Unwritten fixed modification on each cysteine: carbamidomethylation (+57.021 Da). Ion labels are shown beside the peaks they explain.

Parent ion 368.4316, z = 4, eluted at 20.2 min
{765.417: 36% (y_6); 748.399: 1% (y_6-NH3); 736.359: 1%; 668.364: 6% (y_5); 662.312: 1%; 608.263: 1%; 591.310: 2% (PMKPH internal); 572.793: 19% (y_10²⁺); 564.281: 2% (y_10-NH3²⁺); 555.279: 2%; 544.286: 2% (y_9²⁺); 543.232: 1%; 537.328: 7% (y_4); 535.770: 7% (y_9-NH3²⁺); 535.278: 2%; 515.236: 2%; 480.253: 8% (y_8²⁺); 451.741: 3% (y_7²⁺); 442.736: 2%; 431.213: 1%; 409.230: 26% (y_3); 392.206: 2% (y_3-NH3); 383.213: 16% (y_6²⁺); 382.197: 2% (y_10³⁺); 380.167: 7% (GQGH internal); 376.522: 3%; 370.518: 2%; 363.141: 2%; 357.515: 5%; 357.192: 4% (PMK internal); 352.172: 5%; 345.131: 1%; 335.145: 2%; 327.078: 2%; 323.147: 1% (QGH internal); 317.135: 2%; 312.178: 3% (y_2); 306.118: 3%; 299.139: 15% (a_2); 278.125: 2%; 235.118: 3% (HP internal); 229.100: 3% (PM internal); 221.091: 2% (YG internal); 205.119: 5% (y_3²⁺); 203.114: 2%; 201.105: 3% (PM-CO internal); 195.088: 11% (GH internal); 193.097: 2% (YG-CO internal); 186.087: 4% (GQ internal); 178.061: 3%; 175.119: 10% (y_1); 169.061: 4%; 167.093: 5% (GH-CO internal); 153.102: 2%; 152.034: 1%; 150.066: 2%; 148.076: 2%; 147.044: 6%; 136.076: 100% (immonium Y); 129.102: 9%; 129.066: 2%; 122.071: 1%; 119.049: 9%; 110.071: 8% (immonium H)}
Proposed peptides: {"YYGQGHPMKPHR": "very strong, 99%"}
Modified residues: none | Elemental formula: C66H95N21O16S | Theoretical neutral mass: 1469.6986 Da | Precursor mass error: -0.9 ppm | Intensity explained: 79% | Cleavages seen: 10 of 11 | Measured neutral mass: 1469.697 Da | Order taken from the database: none

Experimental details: The material is from Homo sapiens. Fragmentation type: HCD.